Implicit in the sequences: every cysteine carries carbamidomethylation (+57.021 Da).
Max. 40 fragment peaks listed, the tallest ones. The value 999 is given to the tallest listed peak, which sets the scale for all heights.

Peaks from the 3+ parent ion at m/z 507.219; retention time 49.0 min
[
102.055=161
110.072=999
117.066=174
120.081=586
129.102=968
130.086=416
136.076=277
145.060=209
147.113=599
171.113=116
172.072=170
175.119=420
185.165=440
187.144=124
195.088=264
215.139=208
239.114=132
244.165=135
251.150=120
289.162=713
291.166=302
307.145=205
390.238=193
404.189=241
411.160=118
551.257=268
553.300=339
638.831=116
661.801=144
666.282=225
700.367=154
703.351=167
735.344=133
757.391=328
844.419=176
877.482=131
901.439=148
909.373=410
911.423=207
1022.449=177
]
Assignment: SGDTHLGGEDFDNR
Confidence: confident
Could also be: none in contention
Elemental formula: C61H90N20O26 | Bond coverage: 8 of 13 | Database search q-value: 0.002 | From protein: Heat shock protein 70 (DPMN_076441, A0A9D3YM93) | Position in protein: 223-236 | Neutral mass: 1518.635 Da | Specificity: one end was not made by the enzyme
Identified fragments: 175.119: y1; 289.162: y2; 404.189: y3; 551.257: y4; 666.282: y5; 909.373: y8; 1022.449: y9; 145.060: b2; 117.066: a2; 411.160: internal-GDTH; 102.055: Imm-E; 110.072: Imm-H; 120.081: Imm-F

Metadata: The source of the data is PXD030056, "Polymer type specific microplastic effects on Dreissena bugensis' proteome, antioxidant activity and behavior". The sample under study is from Dreissena rostriformis bugensis. The sample: material: digestive gland. enzyme=trypsin. Data acquired on Q Exactive HF-X.